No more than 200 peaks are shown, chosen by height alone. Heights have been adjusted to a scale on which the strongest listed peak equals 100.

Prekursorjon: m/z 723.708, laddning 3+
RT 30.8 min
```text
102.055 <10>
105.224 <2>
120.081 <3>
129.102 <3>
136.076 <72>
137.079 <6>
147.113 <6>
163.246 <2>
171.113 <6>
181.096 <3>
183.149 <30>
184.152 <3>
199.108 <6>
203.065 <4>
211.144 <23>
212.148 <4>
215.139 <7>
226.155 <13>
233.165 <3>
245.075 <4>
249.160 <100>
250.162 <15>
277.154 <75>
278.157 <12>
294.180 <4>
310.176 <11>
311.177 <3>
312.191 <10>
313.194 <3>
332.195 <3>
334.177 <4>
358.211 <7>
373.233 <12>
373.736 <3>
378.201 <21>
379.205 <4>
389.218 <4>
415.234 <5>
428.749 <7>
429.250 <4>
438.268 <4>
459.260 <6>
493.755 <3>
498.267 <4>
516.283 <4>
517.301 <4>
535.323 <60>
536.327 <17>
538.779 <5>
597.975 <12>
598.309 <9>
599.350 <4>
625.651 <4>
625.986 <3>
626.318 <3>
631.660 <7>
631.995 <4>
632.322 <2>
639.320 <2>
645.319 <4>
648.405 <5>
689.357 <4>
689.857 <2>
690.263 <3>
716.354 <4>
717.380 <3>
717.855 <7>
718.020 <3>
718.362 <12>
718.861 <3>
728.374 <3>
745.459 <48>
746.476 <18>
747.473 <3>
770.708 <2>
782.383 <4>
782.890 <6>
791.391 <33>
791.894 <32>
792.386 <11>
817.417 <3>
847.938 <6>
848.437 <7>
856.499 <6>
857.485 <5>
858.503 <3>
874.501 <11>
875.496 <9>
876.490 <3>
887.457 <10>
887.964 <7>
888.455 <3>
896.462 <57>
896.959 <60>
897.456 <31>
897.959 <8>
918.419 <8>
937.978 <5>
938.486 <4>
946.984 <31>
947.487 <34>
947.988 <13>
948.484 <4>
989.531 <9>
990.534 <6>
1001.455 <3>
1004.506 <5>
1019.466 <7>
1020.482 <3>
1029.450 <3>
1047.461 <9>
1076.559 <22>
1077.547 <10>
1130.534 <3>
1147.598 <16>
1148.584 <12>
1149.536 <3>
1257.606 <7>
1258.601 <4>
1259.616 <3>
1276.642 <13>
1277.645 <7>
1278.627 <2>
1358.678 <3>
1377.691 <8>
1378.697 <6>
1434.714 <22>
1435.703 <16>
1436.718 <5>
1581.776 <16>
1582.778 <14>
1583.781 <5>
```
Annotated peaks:
| m/z | ion |
|---|---|
| 147.113 | y1 +K |
| 310.176 | y2 +Y |
| 438.268 | y3 +K |
| 535.323 | y4 +P |
| 648.405 | y5 +L |
| 745.459 | y6 +P |
| 373.233 | y6++ |
| 874.501 | y7 +E |
| 989.531 | y8 +D |
| 1076.559 | y9 +S |
| 538.779 | y9++ |
| 1147.598 | y10 +A |
| 1276.642 | y11 +E |
| 1377.691 | y12 +T |
| 1434.714 | y13 +G |
| 717.855 | y13++ |
| 1581.776 | y14 +F |
| 791.391 | y14++ |
| 847.938 | y15++ +I |
| 896.462 | y16++ +P |
| 597.975 | y16+++ |
| 946.984 | y17++ +T |
| 631.660 | y17+++ |
| 277.154 | b2 +YL |
| 378.201 | b3 +T |
| 129.102 | y1-H2O |
| 856.499 | y7-H2O |
| 857.485 | y7-NH3 |
| 428.749 | y7-H2O++ |
| 782.383 | y14-H2O++ |
| 887.457 | y16-H2O++ |
| 937.978 | y17-H2O++ |
| 1004.506 | b9-H2O |
| 249.160 | a2 |
| 171.113 | internal TP-CO |
| 181.096 | internal TP-H2O |
| 183.149 | internal PI-CO |
| 199.108 | internal TP |
| 203.065 | internal SD |
| 211.144 | internal PI |
| 215.139 | internal LT |
| 226.155 | internal PK |
| 245.075 | internal DE |
| 294.180 | internal LTP-H2O |
| 312.191 | internal LTP |
| 358.211 | internal PIF |
| 389.218 | internal PKY |
| 415.234 | internal PIFG |
| 459.260 | internal TPIF |
| 516.283 | internal PIFGT |
| 599.350 | internal PLPKY |
| 645.319 | internal PIFGTE |
| 102.055 | immonium E |
| 120.081 | immonium F |
| 136.076 | immonium Y |
| 137.079 | immonium Y isotope |
| 184.152 | internal PI-CO isotope |
| 212.148 | internal PI isotope |
| 250.162 | a2 isotope |
| 278.157 | b2 isotope |
| 311.177 | y2 isotope |
| 313.194 | internal LTP isotope |
| 373.736 | y6++ isotope |
| 379.205 | b3 isotope |
| 429.250 | y7-H2O++ isotope |
| 536.327 | y4 isotope |
| 598.309 | y16+++ isotope |
| 631.995 | y17+++ isotope |
| 718.362 | y13++ isotope |
| 718.861 | y13++ 2nd isotope |
| 782.890 | y14-H2O++ isotope |
| 791.894 | y14++ isotope |
| 848.437 | y15++ isotope |
| 887.964 | y16-H2O++ isotope |
| 896.959 | y16++ isotope |
| 897.456 | y16++ 2nd isotope |
| 897.959 | y16++ 3rd isotope |
| 938.486 | y17-H2O++ isotope |
| 947.487 | y17++ isotope |
| 947.988 | y17++ 2nd isotope |
| 948.484 | y17++ 3rd isotope |
| 990.534 | y8 isotope |
| 1277.645 | y11 isotope |
| 1378.697 | y12 isotope |
| 1582.778 | y14 isotope |
| 1583.781 | y14 2nd isotope |
Sequence: YLTPIFGTEASDEPLPKYK
Confidence in the match: 0.99
Modifications: none
Explained intensity: 85%
Bonds covered: 17 of 18
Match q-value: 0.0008
Protein match: Glutamate decarboxylase (CPZ25_017700, A0A4P9CDW7)
Neutral mass: 2168.102 Da
Order taken from the database: Y1-L2

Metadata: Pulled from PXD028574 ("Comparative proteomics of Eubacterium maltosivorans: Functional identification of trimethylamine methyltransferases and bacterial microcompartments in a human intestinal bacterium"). organism=Eubacterium maltosivorans. Sample conditions: material: cells; medium: basal medium with 2.5 g/L peptone and 2.5 g/L yeast extract; treatment: choline; dose: 20 mM; time: late exponential phase. For digestion, trypsin was used. Instrument used: Orbitrap Exploris 480. Fragmentation used: HCD.